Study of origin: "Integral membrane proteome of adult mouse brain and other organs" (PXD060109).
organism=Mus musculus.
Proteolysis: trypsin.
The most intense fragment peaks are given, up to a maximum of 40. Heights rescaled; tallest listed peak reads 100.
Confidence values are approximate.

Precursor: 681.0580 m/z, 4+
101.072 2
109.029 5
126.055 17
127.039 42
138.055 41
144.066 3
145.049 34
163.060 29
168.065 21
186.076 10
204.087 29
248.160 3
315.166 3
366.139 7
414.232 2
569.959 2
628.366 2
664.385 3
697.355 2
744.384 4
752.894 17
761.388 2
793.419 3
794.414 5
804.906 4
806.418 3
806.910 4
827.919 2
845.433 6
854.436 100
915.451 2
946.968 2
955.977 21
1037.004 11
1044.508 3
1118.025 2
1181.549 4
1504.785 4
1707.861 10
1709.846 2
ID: VSQVLHEGGHN[Glycan:HexNAc2Hex5]VTK [good]
Molecular formula: C110H181N23O56 | Precursor error: +0.2 ppm | Bond coverage: 6 of 13 | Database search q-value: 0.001 | Stretches of unproven order: V1-Q3, L5-H6, G8-H10, N11-V12, T13-K14
Peak identities:
ion	m/z
immonium Q	101.072
HexNAc fragment oxonium	138.055
HexNAc fragment oxonium	144.066
HexNAc-2H2O oxonium	168.065
HexNAc-H2O oxonium	186.076
HexNAc oxonium	204.087
y2	248.160
b3	315.166
HexHexNAc oxonium	366.139
b4	414.232
Y1(3+)	569.959
b6	664.385
Y0(2+)	752.894
b7	793.419
Y1(2+)	854.436
Y2(2+)	955.977
Y3(2+)	1037.004
b10	1044.508
Y4(2+)	1118.025
Y0	1504.785
Y1	1707.861